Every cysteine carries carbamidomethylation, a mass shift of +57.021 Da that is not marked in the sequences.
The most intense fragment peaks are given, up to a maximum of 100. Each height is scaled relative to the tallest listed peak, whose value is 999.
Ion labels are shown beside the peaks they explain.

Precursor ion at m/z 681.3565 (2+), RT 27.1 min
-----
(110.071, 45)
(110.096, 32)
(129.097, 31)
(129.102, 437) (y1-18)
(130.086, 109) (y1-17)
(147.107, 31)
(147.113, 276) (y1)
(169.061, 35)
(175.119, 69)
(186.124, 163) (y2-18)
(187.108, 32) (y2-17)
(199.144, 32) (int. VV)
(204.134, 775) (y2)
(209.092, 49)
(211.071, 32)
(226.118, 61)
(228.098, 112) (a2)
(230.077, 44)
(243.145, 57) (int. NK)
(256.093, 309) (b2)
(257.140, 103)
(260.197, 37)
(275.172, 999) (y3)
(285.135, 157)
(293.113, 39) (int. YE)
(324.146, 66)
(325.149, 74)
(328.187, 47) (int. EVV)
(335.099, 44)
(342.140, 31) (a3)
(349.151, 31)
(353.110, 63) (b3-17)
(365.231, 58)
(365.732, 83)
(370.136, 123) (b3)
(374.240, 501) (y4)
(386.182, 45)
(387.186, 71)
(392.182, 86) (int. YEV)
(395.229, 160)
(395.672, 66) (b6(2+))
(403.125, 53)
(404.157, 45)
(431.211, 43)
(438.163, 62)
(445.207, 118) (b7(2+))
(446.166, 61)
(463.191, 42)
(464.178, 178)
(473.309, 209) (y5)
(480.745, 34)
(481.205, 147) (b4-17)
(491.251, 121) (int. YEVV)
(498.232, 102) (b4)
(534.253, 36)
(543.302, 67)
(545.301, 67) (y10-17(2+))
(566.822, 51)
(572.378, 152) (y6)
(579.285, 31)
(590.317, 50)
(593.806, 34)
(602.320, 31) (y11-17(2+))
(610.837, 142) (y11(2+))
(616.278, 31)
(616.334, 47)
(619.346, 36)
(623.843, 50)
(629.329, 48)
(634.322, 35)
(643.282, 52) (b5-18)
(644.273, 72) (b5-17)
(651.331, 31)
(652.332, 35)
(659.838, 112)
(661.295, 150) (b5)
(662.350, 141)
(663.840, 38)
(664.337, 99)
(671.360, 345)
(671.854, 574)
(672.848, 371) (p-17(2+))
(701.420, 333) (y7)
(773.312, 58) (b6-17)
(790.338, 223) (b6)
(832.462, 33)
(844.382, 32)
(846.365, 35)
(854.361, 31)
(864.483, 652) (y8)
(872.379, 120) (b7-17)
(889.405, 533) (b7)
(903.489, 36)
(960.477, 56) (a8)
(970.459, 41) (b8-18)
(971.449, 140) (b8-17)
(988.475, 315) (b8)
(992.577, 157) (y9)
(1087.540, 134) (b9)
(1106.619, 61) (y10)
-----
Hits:
* [+26.0157]-DNNKYEVVVAGK (85%)
Theoretical neutral mass: 1360.6987 Da
Precursor mass error: -0.2 ppm
Matched intensity: 69%
Cleavages seen: 11 of 11
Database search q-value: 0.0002
Measured neutral mass: 1360.698 Da
Residues the ladder does not order: none

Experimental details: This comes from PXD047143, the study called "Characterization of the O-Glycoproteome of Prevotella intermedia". The sample originates from Prevotella intermedia ATCC 25611 = DSM 20706. The sample: strain: ATCC 25611. The sample was digested using trypsin. MS used: Orbitrap Fusion Lumos.